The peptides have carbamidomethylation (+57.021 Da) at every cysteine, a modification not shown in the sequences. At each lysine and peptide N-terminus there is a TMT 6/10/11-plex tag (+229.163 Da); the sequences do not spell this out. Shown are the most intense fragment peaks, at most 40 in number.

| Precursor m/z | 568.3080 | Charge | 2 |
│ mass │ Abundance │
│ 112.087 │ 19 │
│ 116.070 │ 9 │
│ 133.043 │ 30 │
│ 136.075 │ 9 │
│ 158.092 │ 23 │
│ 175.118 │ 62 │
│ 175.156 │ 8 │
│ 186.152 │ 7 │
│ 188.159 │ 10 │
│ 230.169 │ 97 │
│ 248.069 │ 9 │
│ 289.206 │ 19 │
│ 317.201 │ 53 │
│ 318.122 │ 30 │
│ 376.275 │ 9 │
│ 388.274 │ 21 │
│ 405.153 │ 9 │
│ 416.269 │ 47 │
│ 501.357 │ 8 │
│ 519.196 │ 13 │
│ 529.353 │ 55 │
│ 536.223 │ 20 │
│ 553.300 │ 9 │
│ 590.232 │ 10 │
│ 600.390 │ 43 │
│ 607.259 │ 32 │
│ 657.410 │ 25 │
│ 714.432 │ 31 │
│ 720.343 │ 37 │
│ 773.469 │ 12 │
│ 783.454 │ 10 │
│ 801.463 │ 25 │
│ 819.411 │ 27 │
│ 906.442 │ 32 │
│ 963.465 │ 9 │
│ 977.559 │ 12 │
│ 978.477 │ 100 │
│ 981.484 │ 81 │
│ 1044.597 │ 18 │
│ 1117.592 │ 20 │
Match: SVLNASCR (0.55); alternatively SVLANSCR (0.40)
The order of two neighbouring residues is in doubt.
Precursor neutral mass: 1134.601 Da
Assignments, taking the likeliest candidate: {"112.087": "immonium R-NH3", "133.043": "immonium C(cam)", "158.092": "y1-NH3", "175.118": "y1", "230.169": "whole tag", "248.069": "internal-SC", "289.206": "a1", "317.201": "b1", "318.122": "y2-NH3", "388.274": "a2", "405.153": "y3-NH3", "416.269": "b2", "501.357": "a3", "529.353": "b3", "590.232": "y5-NH3", "607.259": "y5", "714.432": "b5", "720.343": "y6", "773.469": "a6", "783.454": "b6-H2O", "801.463": "b6", "819.411": "y7"}

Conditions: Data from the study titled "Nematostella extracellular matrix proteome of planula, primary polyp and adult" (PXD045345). Sample: Nematostella vectensis. Experimental condition: material: decellularized mesoglea (extracellular matrix). Cleaved with trypsin. Measured on Q Exactive.